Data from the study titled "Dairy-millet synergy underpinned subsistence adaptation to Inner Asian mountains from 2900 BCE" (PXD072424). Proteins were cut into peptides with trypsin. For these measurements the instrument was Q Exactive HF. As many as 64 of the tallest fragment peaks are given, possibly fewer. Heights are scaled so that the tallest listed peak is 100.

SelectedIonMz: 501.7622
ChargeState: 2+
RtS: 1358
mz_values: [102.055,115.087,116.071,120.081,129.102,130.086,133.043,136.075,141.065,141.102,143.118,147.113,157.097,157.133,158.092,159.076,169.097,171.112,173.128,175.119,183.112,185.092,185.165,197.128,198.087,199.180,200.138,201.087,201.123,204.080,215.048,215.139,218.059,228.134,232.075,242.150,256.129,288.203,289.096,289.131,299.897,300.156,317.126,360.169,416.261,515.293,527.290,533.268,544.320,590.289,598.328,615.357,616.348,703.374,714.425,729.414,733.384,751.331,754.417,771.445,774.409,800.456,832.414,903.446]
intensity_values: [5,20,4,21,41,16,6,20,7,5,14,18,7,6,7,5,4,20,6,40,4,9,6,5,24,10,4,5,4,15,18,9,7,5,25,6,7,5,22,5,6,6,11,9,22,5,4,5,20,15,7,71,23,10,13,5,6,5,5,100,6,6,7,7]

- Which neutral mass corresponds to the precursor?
  M = (m/z − 1.00728) × 2 = 1001.510 Da.

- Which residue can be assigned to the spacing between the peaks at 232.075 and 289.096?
  With a residue mass of 57.021, glycine (G) matches the gap of 57.021.

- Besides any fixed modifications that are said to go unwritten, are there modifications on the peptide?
  Yes (carbamidomethylation on C2).

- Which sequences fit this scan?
  #1 AC[+57.0215]GVAQGALR (0.99)

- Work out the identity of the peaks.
  internal GV-CO: 129.102
imm C(cam): 133.043
internal VA-CO: 143.118
internal GV: 157.097
y1-NH3: 158.092
internal VA: 171.112
y1: 175.119
a2: 204.080
internal C[+57.0215]G: 218.059
internal GVA: 228.134
b2: 232.075
internal GAL: 242.150
y2: 288.203
b3: 289.096
internal C[+57.0215]GV: 317.126
y4: 416.261
y5-NH3: 527.290
y5: 544.320
y6-NH3: 598.328
y6: 615.357
y7: 714.425
y8-NH3: 754.417
y8: 771.445

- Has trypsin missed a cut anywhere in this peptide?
  No site was missed.

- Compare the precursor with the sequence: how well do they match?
  With a calculated m/z of 501.7611, the error comes to +2.2 ppm.

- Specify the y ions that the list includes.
  y1, y2, y4, y5, y6, y7 and y8.

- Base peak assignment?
  m/z: 771.445 | Ion: y8 | Description: the last 8 residues (GVAQGALR), charge 1+